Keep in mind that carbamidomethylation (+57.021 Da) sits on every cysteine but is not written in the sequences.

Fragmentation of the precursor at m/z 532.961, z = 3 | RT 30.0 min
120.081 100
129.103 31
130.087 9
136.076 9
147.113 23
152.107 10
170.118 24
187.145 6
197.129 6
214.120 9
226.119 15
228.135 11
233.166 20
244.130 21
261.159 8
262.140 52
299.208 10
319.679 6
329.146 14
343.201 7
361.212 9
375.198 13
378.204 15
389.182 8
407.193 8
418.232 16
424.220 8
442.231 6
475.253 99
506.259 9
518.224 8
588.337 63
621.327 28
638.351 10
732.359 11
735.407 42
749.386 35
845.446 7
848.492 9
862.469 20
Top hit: DKYK[hydroxyisobutyryl]QIFLGGVDK
Reliability: fairly high
Elemental formula: C74H117N17O22
Calculated monoisotopic mass: 1595.8559 Da
Cleavages seen: 11 of 12
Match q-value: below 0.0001
Observed mass: 1595.861 Da
Assigned peaks: 120.08 [immonium F], 129.10 [y1-H2O], 130.09 [y1-NH3], 136.08 [immonium Y], 147.11 [y1], 214.12 [internal-GGV], 226.12 [b2-H2O], 228.14 [internal-LGG], 233.17 [internal-IF-CO], 244.13 [b2], 261.16 [internal-IF], 262.14 [y2], 329.15 [internal-GGVD], 343.20 [y3-H2O], 361.21 [y3], 375.20 [b5 2+], 378.20 [internal-YK[hydroxyisobutyryl]], 389.18 [b3-H2O], 407.19 [b3], 418.23 [y4], 475.25 [y5], 506.26 [internal-YK[hydroxyisobutyryl]Q], 588.34 [y6], 621.33 [b4], 732.36 [b5-NH3], 735.41 [y7], 749.39 [b5], 845.45 [b6-NH3], 848.49 [y8], 862.47 [b6]

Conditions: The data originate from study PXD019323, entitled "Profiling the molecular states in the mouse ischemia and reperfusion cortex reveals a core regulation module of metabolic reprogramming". The sample is from Mus musculus. Proteins were cut into peptides with trypsin. Fragmentation: HCD; instrument: Q Exactive Plus.